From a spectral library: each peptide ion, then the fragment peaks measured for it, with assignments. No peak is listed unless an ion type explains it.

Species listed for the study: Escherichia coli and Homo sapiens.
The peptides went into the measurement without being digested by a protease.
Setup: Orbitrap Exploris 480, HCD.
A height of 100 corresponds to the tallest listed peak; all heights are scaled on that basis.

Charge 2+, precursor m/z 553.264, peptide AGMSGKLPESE
129.066,19(b2) 130.050,14(y1-H2O) 148.061,52(y1) 217.082,49(y2-H2O)
235.093,67(y2) 260.106,10(b3) 273.156,11(int(SGK)) 314.134,10(int(PES))
386.241,31(int(SGKL)) 443.177,18(y4-H2O) 461.188,100(y4) 532.250,11(b6)
574.277,24(y5) 617.342,9(a7) 627.333,17(b7-H2O) 645.339,42(b7)
702.373,10(y6) 742.390,8(b8) 759.389,49(y7) 828.409,17(y8-H2O)
846.421,100(y8) 871.440,27(b9) 1034.482,8(y10)
Conf.: firm

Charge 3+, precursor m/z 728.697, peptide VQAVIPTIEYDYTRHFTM
110.071,27(Imm-H) 120.081,85(Imm-F) 136.076,45(Imm-Y) 150.058,20(y1)
200.139,30(a2) 211.108,36(b2-NH3) 228.134,97(b2) 282.145,10(b3-NH3)
284.197,12(int(AVI)) 294.182,18(int(IPT-H2O)) 299.171,71(b3) 312.192,14(int(IPT))
398.239,15(b4) 441.235,20(int(RHF)) 738.331,10(y11++) 792.385,15(y6)
828.371,16(y13-H2O++) 837.381,100(y13++) 893.935,19(y14++) 955.442,45(y7)
1070.472,30(y8) 1233.537,47(y9) 1362.574,46(y10) 1475.669,18(y11)
1576.707,11(y12) 1673.773,43(y13)
Conf.: firm

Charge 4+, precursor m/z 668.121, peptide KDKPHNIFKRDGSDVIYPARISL
110.071,3(Imm-H) 120.081,5(Imm-F) 132.102,2(y1) 136.076,43(Imm-Y)
219.135,1(y2) 226.119,3(b2-H2O) 235.118,2(int(PH)) 244.130,2(b2)
328.708,22(y6++) 352.179,1(b6-NH3++) 372.225,3(b3) 410.239,6(y7++)
417.235,2(b7++) 525.311,1(int(PARIS)) 546.950,11(b14+++) 559.359,7(y5)
579.973,9(b15+++) 606.334,2(b5) 608.339,2(y11-H2O++) 617.668,4(b16+++)
639.381,1(y6-NH3) 656.409,100(y6) 672.022,2(b17+++) 720.377,1(b6)
810.916,1(b14-H2O++) 811.409,4(b14-NH3++) 819.473,43(y7) 819.918,22(b14++)
833.457,1(b7) 860.454,3(b15-H2O++) 860.948,8(b15-NH3++) 869.456,47(b15++)
916.989,3(b16-H2O++) 917.486,6(b16-NH3++) 925.998,34(b16++) 932.560,6(y8)
1007.530,5(b17++)
Conf.: firm